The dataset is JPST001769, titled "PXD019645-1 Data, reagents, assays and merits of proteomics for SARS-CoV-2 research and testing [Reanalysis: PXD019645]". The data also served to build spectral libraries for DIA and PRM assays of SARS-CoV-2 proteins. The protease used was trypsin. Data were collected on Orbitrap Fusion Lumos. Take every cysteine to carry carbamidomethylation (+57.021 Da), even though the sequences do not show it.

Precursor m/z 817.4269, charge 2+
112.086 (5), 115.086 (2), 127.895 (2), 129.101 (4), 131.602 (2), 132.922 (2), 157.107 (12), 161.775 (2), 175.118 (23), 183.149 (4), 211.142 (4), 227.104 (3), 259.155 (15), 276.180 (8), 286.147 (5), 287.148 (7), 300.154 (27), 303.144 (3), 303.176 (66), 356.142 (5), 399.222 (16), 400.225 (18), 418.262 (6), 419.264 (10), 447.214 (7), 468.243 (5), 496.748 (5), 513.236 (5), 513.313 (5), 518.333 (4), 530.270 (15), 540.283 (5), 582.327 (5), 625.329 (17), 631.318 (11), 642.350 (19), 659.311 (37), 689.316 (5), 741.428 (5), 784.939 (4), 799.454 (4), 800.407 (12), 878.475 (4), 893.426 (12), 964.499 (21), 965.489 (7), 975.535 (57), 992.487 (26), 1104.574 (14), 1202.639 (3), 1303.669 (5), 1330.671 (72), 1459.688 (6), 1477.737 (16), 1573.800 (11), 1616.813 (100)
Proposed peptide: RFPEEPHVPLEQR
Confidence in the match: 99%
Lower-ranked matches: n/a
Modified residues: none | Monoisotopic mass: 1632.8372 Da | Mass error: +1.2 ppm | Intensity explained: 64% | Cleavages seen: 10 of 12
What each peak is: {"imm. R-NH3": 112.086, "y1-H2O": 157.107, "y1": 175.118, "internal-PL-CO": 183.149, "internal-PL": 211.142, "internal-PE": 227.104, "a2": 276.180, "y2-NH3": 286.147, "b2-NH3": 287.148, "y2": 303.176, "internal-PEE": 356.142, "b7++": 447.214, "internal-PLEQ": 468.243, "b8++": 496.748, "b4-NH3": 513.236, "b4": 530.270, "y5-NH3": 625.329, "a5": 631.318, "y5": 642.350, "b5": 659.311, "y6": 741.428, "y7": 878.475, "b7": 893.426, "a8": 964.499, "y8": 975.535, "b8": 992.487, "y9": 1104.574, "b10": 1202.639, "y11": 1330.671, "y12": 1477.737}